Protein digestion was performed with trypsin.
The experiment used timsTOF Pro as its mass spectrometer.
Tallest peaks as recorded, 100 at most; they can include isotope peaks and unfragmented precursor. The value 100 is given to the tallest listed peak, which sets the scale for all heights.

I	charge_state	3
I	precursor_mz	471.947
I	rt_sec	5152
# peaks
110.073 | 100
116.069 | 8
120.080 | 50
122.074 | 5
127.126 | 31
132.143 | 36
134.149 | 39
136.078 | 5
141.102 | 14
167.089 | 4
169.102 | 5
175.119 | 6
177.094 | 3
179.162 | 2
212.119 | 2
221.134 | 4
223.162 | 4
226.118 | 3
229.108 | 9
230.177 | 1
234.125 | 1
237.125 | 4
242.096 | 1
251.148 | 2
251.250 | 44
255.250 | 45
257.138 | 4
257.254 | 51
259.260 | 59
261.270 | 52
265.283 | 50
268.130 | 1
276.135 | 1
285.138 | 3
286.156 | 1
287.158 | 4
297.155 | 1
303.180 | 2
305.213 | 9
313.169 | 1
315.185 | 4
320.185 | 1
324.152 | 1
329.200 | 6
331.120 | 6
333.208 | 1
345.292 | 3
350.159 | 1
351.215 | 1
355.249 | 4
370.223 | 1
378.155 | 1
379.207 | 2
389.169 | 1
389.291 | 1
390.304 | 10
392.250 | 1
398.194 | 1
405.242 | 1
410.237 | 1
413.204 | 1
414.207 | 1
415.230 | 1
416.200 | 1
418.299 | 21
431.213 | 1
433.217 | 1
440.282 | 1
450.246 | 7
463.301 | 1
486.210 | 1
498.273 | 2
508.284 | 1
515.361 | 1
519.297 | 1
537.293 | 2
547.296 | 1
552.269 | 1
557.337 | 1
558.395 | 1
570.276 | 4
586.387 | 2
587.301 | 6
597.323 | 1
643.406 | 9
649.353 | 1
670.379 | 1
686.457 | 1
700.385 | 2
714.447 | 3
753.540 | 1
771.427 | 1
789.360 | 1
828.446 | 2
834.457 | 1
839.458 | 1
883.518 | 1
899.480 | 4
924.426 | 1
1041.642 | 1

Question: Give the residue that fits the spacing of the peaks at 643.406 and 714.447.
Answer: gap=71.041; residue=alanine (A); residue mass=71.037

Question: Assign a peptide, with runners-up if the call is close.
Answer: (+304.21)-LPAGAIHFQR
How sure: 99%
Lower-ranked matches: none in contention

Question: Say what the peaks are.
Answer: 110.073 H immonium, 120.080 F immonium, 127.126 reporter, 132.143 reporter, 134.149 reporter, 175.119 y1, 226.118 PAG internal, 297.155 PAGA internal, 303.180 y2, 305.213 whole tag, 379.207 GAIH internal, 390.304 a1, 410.237 PAGAI internal, 418.299 b1, 433.217 y3-NH3, 450.246 y3, 547.296 PAGAIH internal, 558.395 a3, 570.276 y4-NH3, 586.387 b3, 587.301 y4, 643.406 b4, 700.385 y5, 714.447 b5, 771.427 y6, 828.446 y7, 899.480 y8

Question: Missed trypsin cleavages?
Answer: None.

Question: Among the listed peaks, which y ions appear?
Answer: y1, y2, y3, y4, y5, y6, y7 and y8.

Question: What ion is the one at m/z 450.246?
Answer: Identity of m/z 450.246: y3 - the last 3 residues (FQR), charge 1+.

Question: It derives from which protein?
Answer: Endoplasmic reticulum lectin (Os9, A0A9J7H8W3), residues 112 to 121; it is shared, with other genes numbering 1.